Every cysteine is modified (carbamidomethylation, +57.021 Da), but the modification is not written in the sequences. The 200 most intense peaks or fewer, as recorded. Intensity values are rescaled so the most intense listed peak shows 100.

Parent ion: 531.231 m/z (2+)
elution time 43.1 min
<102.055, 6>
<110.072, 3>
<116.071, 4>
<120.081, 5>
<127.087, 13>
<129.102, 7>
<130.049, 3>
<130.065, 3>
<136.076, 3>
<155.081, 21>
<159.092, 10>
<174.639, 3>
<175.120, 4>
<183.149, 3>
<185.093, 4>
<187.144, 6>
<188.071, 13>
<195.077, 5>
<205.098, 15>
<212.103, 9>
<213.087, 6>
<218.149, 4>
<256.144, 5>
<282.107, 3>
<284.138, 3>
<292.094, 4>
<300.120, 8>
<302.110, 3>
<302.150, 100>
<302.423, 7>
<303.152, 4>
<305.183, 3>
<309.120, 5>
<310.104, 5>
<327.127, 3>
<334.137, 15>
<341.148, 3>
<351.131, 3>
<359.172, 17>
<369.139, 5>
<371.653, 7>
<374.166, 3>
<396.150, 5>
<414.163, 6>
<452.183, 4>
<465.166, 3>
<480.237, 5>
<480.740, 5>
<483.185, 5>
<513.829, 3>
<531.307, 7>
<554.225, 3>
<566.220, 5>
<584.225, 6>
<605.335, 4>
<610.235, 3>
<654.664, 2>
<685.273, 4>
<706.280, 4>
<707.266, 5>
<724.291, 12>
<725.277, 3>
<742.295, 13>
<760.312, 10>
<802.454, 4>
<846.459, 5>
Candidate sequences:
1) NPDSSTTGPW, probability 0.99
Mods: none
Chemical formula: C45H64N12O18
Monoisotopic mass: 1060.4462 Da
Intensity explained: 57%
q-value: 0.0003
Protein's organism: Homo sapiens
Specificity: one end was not made by the enzyme
Residues whose order the peaks leave open: N1-P2, S5-T7
Identified fragments:
205.098	y1
302.150	y2
359.172	y3
212.103	b2
327.127	b3
414.163	b4
760.312	b8
284.138	y2-H2O
195.077	b2-NH3
309.120	b3-H2O
310.104	b3-NH3
396.150	b4-H2O
483.185	b5-H2O
685.273	b7-H2O
742.295	b8-H2O
127.087	internal-GP-CO
155.081	internal-GP
185.093	internal-PD-CO
213.087	internal-PD
282.107	internal-PDS-H2O
300.120	internal-PDS
159.092	imm W
303.152	y2 13C

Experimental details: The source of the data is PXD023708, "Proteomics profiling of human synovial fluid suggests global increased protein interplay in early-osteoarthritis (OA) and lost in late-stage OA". Biological source: Homo sapiens. Sample conditions: material: synovial fluid; clinical group: knee osteoarthritis. Digestion: trypsin. The spectra come from Q Exactive HF-X, and fragmentation was by HCD.